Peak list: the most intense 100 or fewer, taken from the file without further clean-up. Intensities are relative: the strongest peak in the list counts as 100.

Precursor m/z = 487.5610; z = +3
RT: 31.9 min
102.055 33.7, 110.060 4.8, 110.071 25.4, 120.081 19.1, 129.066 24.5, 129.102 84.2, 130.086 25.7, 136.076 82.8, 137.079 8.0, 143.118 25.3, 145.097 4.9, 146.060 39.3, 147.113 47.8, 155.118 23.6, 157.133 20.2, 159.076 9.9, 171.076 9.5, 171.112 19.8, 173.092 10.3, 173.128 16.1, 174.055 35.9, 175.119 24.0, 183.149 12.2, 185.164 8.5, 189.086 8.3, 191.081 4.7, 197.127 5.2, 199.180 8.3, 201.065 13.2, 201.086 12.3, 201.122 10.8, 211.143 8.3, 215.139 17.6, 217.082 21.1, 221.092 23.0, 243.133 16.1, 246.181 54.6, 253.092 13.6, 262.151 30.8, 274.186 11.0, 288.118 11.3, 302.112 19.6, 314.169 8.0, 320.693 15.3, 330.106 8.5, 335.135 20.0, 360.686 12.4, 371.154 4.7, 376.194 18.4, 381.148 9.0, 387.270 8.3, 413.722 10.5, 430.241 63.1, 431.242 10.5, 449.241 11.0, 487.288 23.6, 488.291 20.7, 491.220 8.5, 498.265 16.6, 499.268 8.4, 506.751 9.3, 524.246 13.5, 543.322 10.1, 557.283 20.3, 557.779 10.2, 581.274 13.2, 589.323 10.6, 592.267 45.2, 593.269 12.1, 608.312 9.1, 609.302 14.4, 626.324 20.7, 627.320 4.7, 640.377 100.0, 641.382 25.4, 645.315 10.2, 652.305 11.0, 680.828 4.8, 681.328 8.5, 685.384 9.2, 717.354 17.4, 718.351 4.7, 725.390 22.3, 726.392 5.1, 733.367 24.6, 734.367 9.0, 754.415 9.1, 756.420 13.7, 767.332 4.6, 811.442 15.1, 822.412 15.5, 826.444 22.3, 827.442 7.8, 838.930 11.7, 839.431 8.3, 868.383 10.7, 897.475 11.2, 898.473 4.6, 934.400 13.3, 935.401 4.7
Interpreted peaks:
175.119 → y1 +R
524.246 → y8++
652.305 → b6
506.751 → b9++ +FNV
110.071 → immonium H
120.081 → immonium F
Proposed peptide: TNTPTHFNVNC(+57.02)R
Match confidence: more likely than not, 75%
Next best: -
Observed mass: 1459.661 Da

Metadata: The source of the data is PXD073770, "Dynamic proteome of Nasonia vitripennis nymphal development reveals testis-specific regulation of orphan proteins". Sample organism: Nasonia vitripennis. Proteins were digested with trypsin. Spectrometer: Q Exactive HF.